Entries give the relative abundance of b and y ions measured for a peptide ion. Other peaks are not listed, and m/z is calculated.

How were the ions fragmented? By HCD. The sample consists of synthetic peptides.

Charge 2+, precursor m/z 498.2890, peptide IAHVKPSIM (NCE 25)
[
150.058 [160] y1
185.128 [40] b2
263.142 [30] y2
322.187 [180] b3
367.221 [30] b7^2
406.228 [999] y7^2
421.256 [80] b4
423.763 [230] b8^2
441.747 [310] y8^2
447.227 [80] y4
549.351 [30] b5
575.322 [110] y5
674.391 [180] y6
733.436 [50] b7
811.449 [130] y7
846.520 [100] b8
882.487 [30] y8
]

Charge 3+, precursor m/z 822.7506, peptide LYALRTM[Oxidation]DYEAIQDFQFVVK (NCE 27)
[
147.113 [185] y1
246.181 [196] y2
277.155 [247] b2
345.250 [93] y3
348.192 [93] b3
490.747 [62] b8^2
492.318 [144] y4
505.769 [165] y8^2
562.311 [62] y9^2
572.279 [103] b9^2
597.830 [31] y10^2
617.377 [62] b5
620.377 [113] y5
636.800 [381] b10^2
672.319 [505] b11^2
728.861 [51] b12^2
767.445 [247] y6
801.396 [31] y13^2
850.403 [82] b14^2
865.460 [62] b7
882.472 [700] y7
980.487 [196] b8
987.967 [21] b16^2
1003.488 [31] y16^2
1010.531 [999] y8
1060.030 [51] y17^2
1061.501 [51] b17^2
1095.549 [216] y18^2
1123.615 [247] y9
1143.550 [103] b9
1177.080 [41] y19^2
1194.652 [175] y10
1272.593 [206] b10
1323.694 [93] y11
1343.630 [598] b11
1456.714 [165] b12
]

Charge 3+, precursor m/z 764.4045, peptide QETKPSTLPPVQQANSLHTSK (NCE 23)
[
335.193 [105] y3
472.251 [53] y4
557.286 [105] y10^2
589.824 [53] b11^2
653.854 [105] b12^2
703.873 [999] y13^2
753.402 [158] b14^2
786.410 [105] y7
857.448 [158] y8
885.468 [368] b8
902.981 [263] y17^2
985.506 [158] y9
1017.553 [105] y19^2
1113.565 [158] y10
1178.642 [53] b11
1309.686 [158] y12
1406.739 [53] y13
]

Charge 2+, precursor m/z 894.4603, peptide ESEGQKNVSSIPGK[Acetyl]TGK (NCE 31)
[
147.113 [20] y1
204.134 [70] y2
305.182 [120] y3
475.287 [40] y4
531.205 [20] b5
532.309 [30] y5
629.362 [999] y6
721.902 [20] y14^2
742.446 [70] y7
786.423 [20] y15^2
829.478 [30] y8
872.411 [30] b8
916.510 [150] y9
1015.578 [70] y10
1129.621 [130] y11
1159.559 [100] b11
1257.716 [80] y12
]

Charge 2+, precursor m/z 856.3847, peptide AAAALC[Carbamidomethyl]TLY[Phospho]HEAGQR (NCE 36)
[
143.081 [380] b2
175.119 [480] y1
214.119 [999] b3
285.156 [729] b4
360.199 [180] y3
431.236 [420] y4
560.279 [140] y5
657.768 [140] y10^2
697.338 [480] y6
940.367 [490] y7
1053.451 [380] y8
1154.499 [619] y9
1314.530 [569] y10
1427.614 [160] y11
]

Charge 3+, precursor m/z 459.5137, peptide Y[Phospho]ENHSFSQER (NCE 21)
[
175.119 [60] y1
216.614 [40] y3^2
260.130 [270] y4^2
304.162 [160] y2
333.664 [30] y5^2
356.110 [60] b5^2
373.080 [230] b2
377.180 [20] y6^2
429.645 [70] b6^2
432.220 [310] y3
445.709 [140] y7^2
473.161 [120] b7^2
502.731 [999] y8^2
519.252 [979] y4
567.252 [240] y9^2
624.181 [30] b4
666.321 [70] y5
711.213 [190] b5
753.353 [50] y6
858.282 [170] b6
945.314 [10] b7
]

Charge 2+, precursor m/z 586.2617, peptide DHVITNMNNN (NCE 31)
[
133.061 [268] y1
247.104 [244] y2
253.093 [707] b2
352.162 [999] b3
361.147 [122] y3
465.246 [585] b4
520.235 [268] b9^2
566.293 [244] b5
680.336 [585] b6
811.377 [390] b7
925.420 [122] b8
]

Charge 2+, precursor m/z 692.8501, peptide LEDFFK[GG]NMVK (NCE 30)
[
147.113 [290] y1
243.134 [599] b2
246.181 [140] y2
358.161 [529] b3
377.222 [90] y3
440.739 [100] y6^2
491.265 [310] y4
505.229 [70] b4
514.273 [110] y7^2
570.263 [50] b8^2
571.787 [120] y8^2
636.308 [170] y9^2
652.298 [80] b5
733.403 [500] y5
880.471 [649] y6
894.436 [40] b6
1008.479 [30] b7
1027.539 [390] y7
1139.519 [30] b8
1142.566 [999] y8
1238.587 [40] b9
1271.609 [210] y9
]

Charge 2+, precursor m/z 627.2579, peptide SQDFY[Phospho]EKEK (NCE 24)
[
147.113 [70] y1
216.098 [839] b2
276.155 [40] y2
331.125 [320] b3
404.250 [60] y3
462.199 [20] y6^2
478.193 [50] b4
519.713 [200] y7^2
533.293 [80] y4
583.742 [110] y8^2
721.223 [40] b5
776.323 [230] y5
850.266 [30] b6
923.391 [300] y6
978.360 [20] b7
1038.418 [999] y7
1107.403 [60] b8
]

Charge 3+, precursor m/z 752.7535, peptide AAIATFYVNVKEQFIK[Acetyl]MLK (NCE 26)
[
143.081 [70] b2
147.113 [30] y1
256.166 [230] b3
327.203 [80] b4
428.250 [30] b5
561.343 [20] y4
603.849 [30] y9^2
710.405 [50] y11^2
759.939 [200] y12^2
841.471 [410] y13^2
915.005 [420] y14^2
949.554 [40] y7
965.529 [779] y15^2
999.032 [160] b17^2
1001.048 [999] y16^2
1057.590 [180] y17^2
1078.597 [90] y8
1206.692 [90] y9
]